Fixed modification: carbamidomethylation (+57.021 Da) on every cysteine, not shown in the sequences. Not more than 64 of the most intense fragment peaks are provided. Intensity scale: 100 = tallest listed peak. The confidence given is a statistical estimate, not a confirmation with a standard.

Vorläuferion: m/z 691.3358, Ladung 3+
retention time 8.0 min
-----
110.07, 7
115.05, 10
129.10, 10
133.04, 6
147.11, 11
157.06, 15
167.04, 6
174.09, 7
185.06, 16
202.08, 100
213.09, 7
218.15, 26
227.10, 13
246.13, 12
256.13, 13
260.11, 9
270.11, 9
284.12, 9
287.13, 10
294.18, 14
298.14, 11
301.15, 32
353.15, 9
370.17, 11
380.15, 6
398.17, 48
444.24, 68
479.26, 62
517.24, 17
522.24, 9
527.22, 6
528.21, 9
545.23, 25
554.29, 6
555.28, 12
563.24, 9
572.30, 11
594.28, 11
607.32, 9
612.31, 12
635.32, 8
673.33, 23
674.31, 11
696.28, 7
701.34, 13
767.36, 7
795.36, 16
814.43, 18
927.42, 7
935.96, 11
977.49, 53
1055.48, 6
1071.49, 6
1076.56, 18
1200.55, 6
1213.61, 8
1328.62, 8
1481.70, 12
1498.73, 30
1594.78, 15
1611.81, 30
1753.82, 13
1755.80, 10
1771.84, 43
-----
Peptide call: SNVCINGNHVYLEQPEAK
Certainty: almost certain
Chemical formula: C88H138N26O30S
Bond coverage: 13 of 17
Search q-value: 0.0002
Observed mass: 2070.986 Da
Order not shown by the fragments: S1-N2, N6-N8, P15-E16
Peak identities:
ion	m/z
y1	147.11
y2	218.15
y4	444.24
y5	572.30
y6	701.34
y7	814.43
y8	977.49
y9	1076.56
y10	1213.61
y13	1498.73
y14	1611.81
y15	1771.84
y16^2	935.96
b2	202.08
b3	301.15
y1-H2O	129.10
y5-H2O	554.29
y5-NH3	555.28
y13-NH3	1481.70
y14-NH3	1594.78
y15-H2O	1753.82
b2-NH3	185.06
b3-NH3	284.12
a2	174.09
internal-PE	227.10
internal-VC	260.11
internal-PEA	298.14
imm. H	110.07
imm. C(cam)	133.04

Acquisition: Digestion of the proteins employed trypsin. Spectrometer: Orbitrap Fusion Lumos.